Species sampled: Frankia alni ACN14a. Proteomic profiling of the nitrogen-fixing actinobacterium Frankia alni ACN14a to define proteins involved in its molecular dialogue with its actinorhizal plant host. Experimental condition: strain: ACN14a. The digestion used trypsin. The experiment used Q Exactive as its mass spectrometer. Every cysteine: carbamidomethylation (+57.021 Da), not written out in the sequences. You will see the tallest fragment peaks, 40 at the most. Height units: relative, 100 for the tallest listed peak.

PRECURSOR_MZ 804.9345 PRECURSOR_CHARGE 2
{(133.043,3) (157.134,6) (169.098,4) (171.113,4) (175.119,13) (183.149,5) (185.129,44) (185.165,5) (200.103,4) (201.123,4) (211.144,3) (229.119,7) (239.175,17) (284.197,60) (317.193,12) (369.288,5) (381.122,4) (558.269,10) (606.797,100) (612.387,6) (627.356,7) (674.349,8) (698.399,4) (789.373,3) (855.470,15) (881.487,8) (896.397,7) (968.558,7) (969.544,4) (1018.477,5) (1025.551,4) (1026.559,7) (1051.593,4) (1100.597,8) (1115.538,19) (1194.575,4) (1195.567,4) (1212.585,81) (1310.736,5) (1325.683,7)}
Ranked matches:
1. LAVLPPTQDELDAAR, probability 99%
Formula: C70H117N19O24; Precursor error: +1.6 ppm; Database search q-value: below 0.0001; Protein match: Uncharacterized protein (FRAAL6041, Q0RD09); Species: Frankia alni; Precursor neutral mass: 1607.854 Da; Stretches of unproven order: L1-A2, T7-Q8, E10-D12
Fragment annotation: a2 (157.134) | int. AV (171.113) | y1 (175.119) | int. LP-CO (183.149) | b2 (185.129) | int. LD-CO (201.123) | int. LP (211.144) | int. LD (229.119) | b3 (284.197) | y3 (317.193) | y10^2 (558.269) | y11^2 (606.797) | y6 (674.349) | y7 (789.373) | y9 (1018.477) | y10 (1115.538) | y11-H2O (1194.575) | y11-NH3 (1195.567) | y11 (1212.585)